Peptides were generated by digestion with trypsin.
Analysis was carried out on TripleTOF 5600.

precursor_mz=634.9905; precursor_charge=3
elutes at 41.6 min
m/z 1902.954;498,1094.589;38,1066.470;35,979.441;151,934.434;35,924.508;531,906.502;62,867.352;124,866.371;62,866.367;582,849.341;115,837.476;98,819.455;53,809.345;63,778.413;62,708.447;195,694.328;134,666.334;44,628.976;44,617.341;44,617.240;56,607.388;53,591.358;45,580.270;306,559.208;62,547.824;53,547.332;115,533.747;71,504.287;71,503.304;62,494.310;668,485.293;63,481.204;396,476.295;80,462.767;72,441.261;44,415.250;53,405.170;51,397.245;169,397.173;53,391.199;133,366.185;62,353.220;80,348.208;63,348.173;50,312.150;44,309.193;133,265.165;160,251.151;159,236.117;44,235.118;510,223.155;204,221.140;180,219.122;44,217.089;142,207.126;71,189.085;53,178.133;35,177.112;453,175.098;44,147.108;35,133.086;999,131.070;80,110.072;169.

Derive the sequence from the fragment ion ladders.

From precursor m/z 634.9905 and charge 3+, the neutral mass comes to 1901.950 Da.

Beginning at water plus a proton (19.018), read the y ions from the C-terminus:
y 494.310: +475.292 = a stretch that the mass alone does not identify
y 607.388: +113.078 = L/I
y 708.447: +101.059 = T
y 837.476: +129.029 = E
y 924.508: +87.032 = S
Gap between the last y ion and the whole peptide (MH+): 978.45 = a stretch that the mass alone does not identify

b ions in order from the N-terminus, measured from a proton (1.007):
b2 251.151: +250.144 = a gap that may be H + L/I (this step gives no order)
b4 481.204: +230.053 = a gap consistent with D + D
b5 580.270: +99.066 = V
b6 694.328: +114.058 = N
b7 809.345: +115.017 = D
b8 866.367: +57.022 = G
b9 979.441: +113.074 = L/I
b10 1066.470: +87.029 = S

From these steps alone: [250.144 Da][230.053 Da]VNDGLSETL[475.292 Da]. L is written for L/I.

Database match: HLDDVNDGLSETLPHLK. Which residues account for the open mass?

HL accounts for the 250.144 gap (calc. 250.143).
DD accounts for the 230.053 gap (calc. 230.054).
PHLK accounts for the 475.292 gap (calc. 475.291).
Whole peptide: calculated 1901.948 Da, measured 1901.950.

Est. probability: 99%
What each peak is:
110.072,imm(H)
207.126,int PH-CO
223.155,a2
235.118,int PH
251.151,b2
348.173,b3-H2O
405.170,b7^2
462.767,y8^2
481.204,b4
494.310,y4
533.747,b10^2
547.824,y10^2
580.270,b5
607.388,y5
628.976,prec-H2O^3
694.328,b6
708.447,y6
809.345,b7
837.476,y7
849.341,b8-NH3
866.367,b8
906.502,y8-H2O
924.508,y8
979.441,b9
1066.470,b10
1902.954,prec